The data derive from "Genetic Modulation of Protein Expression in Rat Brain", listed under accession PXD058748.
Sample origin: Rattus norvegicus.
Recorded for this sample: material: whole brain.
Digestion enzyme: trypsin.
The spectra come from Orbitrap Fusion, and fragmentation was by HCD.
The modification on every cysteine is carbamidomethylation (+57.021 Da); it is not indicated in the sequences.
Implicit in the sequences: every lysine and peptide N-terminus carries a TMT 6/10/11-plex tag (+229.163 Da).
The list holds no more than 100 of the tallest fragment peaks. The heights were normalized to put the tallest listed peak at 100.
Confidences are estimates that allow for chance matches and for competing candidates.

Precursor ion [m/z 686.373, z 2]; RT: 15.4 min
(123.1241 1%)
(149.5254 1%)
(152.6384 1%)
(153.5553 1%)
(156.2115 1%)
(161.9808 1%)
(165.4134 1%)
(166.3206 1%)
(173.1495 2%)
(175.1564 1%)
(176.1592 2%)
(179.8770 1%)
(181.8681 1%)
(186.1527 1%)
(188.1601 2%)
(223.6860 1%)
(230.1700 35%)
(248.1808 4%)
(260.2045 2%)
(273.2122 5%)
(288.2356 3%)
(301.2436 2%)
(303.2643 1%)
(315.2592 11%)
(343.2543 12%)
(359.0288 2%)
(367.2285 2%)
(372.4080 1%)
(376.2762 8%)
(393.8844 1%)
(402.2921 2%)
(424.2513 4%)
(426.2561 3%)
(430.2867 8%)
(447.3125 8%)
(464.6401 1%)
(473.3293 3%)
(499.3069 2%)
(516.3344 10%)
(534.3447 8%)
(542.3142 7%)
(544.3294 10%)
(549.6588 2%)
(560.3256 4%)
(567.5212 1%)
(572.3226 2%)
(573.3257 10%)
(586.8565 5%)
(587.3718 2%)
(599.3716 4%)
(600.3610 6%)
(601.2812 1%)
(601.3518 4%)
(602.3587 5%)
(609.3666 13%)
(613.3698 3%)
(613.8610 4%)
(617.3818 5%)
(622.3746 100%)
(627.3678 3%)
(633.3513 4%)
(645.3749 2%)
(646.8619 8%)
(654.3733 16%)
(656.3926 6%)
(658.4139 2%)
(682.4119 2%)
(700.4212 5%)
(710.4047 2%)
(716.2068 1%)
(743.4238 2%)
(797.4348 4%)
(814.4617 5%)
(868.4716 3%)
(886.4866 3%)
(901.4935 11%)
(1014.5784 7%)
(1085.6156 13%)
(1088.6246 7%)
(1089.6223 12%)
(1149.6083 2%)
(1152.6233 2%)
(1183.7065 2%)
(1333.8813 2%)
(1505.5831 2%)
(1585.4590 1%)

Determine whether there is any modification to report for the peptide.
Yes. Modification(s): oxidation on M4 and oxidation on M5.

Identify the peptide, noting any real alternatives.
  LSNM(ox)M(ox)SAK [0.99]

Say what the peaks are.
  230.1700 cleaved tag
  315.2592 a_1
  343.2543 b_1
  376.2762 y_1
  402.2921 a_2
  430.2867 b_2
  447.3125 y_2
  516.3344 a_3
  534.3447 y_3
  544.3294 b_3
  617.3818 y_4-64
  627.3678 b_4-64
  654.3733 prec-64(2+)

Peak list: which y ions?
y1, y2 and y3.

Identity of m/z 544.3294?
The signal at m/z 544.3294 is annotated b_3: the first 3 residues (LSN), charge 1+.

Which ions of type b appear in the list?
b1, b2 and b3.